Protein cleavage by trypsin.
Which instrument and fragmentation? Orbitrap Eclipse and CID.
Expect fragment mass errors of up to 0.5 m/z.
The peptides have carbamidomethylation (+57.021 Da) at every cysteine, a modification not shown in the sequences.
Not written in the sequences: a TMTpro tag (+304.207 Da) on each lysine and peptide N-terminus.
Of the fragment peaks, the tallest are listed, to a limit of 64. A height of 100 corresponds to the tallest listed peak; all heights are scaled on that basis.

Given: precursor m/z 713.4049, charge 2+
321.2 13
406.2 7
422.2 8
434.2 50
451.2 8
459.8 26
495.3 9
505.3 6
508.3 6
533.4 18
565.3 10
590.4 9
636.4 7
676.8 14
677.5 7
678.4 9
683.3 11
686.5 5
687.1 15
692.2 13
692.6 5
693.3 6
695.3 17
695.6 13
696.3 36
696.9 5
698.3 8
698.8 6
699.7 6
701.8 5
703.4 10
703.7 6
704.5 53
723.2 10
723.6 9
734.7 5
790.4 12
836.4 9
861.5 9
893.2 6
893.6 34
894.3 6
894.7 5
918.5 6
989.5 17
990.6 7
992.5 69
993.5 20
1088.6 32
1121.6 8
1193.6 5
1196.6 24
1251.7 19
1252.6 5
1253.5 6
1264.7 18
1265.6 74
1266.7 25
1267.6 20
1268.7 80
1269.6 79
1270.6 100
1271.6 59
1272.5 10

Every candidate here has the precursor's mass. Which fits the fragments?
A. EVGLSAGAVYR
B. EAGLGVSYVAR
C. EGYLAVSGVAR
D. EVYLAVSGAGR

(A)
Per candidate, the matched b and y ions number 17 for A, 6 for B, 3 for C and 6 for D.

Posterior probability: 99%
Interpreted peaks: 992.5 y10, 704.5 p-18^2, 434.2 b1, 893.6 y9, 1088.6 b9, 993.5 y10 iso1, 1251.7 b10, 533.4 b2, 989.5 b8, 321.2 y2-17, 790.4 b5, 723.2 y7, 703.4 b4, 565.3 y5, 590.4 b3, 836.4 y8, 861.5 b6, 406.2 a1, 636.4 y6, 990.6 b8 iso1, 505.3 a2, 508.3 y4, 918.5 b7, 1252.6 b10 iso1